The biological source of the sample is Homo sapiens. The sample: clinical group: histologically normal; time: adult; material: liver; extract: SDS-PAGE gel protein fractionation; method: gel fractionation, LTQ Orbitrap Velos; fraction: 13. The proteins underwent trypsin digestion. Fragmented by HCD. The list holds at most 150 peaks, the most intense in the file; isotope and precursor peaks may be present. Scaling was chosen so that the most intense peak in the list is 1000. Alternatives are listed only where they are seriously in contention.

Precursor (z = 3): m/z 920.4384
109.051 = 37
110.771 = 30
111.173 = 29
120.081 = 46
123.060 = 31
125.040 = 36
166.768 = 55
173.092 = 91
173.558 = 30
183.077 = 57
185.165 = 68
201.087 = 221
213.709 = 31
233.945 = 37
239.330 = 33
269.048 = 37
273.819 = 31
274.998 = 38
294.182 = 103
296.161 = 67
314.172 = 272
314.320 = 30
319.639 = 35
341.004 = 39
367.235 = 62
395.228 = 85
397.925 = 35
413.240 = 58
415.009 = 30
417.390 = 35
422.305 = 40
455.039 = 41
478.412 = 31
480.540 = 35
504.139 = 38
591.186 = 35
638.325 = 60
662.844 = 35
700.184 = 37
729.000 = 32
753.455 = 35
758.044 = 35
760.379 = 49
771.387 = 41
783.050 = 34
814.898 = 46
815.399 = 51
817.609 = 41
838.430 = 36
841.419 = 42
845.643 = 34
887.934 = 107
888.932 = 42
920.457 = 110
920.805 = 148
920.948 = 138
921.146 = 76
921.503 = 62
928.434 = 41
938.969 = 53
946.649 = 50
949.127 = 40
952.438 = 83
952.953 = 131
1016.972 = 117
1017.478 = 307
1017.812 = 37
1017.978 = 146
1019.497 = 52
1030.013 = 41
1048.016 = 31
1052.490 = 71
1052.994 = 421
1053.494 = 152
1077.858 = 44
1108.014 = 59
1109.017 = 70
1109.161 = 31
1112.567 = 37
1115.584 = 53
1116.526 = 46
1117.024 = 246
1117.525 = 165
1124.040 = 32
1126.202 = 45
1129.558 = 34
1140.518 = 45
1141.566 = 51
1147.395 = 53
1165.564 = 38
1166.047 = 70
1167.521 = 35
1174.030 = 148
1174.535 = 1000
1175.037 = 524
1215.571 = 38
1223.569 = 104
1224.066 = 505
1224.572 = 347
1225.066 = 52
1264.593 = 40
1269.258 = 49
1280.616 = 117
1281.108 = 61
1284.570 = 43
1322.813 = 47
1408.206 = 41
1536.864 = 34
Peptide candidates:
1. EALVDQAEEFSGRGEQATFDWVFK, 90%
Chemical formula: C124H179N31O41
Share of listed intensity explained: 20%
Neutral mass: 2758.293 Da
Order not fixed by the main ion series: E1-A2, F10-E15, Q16-T18, F19-V22, F23-K24
Assigned peaks: 120.08 imm(F); 173.09 a2; 183.08 b2-H2O; 201.09 b2; 294.18 y2; 296.16 b3-H2O; 314.17 b3; 395.23 b4-H2O; 413.24 b4; 638.33 b6-H2O; 841.42 y6; 887.93 y15++; 952.44 y16++; 1016.97 y17++; 1052.49 y18++; 1108.01 y19-NH3++; 1116.53 y19++; 1141.57 y9; 1174.03 y20++; 1223.57 y21++